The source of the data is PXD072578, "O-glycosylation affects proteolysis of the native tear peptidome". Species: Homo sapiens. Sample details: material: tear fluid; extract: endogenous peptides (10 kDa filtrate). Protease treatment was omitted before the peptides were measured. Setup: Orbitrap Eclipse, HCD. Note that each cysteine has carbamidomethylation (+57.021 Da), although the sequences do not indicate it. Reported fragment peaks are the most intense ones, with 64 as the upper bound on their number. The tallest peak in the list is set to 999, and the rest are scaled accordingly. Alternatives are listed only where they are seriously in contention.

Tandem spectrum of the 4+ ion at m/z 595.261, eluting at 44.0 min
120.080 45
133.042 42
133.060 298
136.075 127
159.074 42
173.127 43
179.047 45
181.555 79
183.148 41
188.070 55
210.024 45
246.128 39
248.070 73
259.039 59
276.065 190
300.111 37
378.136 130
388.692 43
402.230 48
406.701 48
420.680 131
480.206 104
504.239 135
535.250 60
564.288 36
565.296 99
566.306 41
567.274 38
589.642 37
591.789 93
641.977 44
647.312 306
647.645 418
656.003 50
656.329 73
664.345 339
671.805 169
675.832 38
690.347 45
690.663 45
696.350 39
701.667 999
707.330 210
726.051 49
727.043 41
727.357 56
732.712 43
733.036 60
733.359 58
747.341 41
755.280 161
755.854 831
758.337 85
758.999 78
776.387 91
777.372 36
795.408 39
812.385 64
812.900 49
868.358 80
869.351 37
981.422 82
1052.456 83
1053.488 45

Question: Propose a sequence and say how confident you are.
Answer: DCYCRIPACIAGERRYGTC (very high)

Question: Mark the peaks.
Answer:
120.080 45 ?
133.042 42 C(cam) immonium
133.060 298 ?
136.075 127 Y immonium
159.074 42 ?
173.127 43 ?
179.047 45 y1
181.555 79 ?
183.148 41 ?
188.070 55 ?
210.024 45 ?
246.128 39 ?
248.070 73 a2
259.039 59 ?
276.065 190 b2
300.111 37 ?
378.136 130 b5^2+
388.692 43 ?
402.230 48 ?
406.701 48 y6^2+
420.680 131 ?
480.206 104 internal-YCR
504.239 135 y13^3+
535.250 60 y9^2+
564.288 36 ?
565.296 99 ?
566.306 41 ?
567.274 38 ?
589.642 37 ?
591.789 93 y10^2+
641.977 44 ?
647.312 306 y16^3+
647.645 418 y16^3+ isotope
656.003 50 ?
656.329 73 ?
664.345 339 ?
671.805 169 y11^2+
675.832 38 ?
690.347 45 ?
690.663 45 ?
696.350 39 ?
701.667 999 y17^3+
707.330 210 y12^2+
726.051 49 ?
727.043 41 ?
727.357 56 ?
732.712 43 ?
733.036 60 ?
733.359 58 ?
747.341 41 y13-NH3^2+
755.280 161 b5
755.854 831 y13^2+
758.337 85 ?
758.999 78 ?
776.387 91 ?
777.372 36 ?
795.408 39 ?
812.385 64 y6
812.900 49 ?
868.358 80 b6
869.351 37 ?
981.422 82 y8-NH3
1052.456 83 y9-NH3
1053.488 45 ?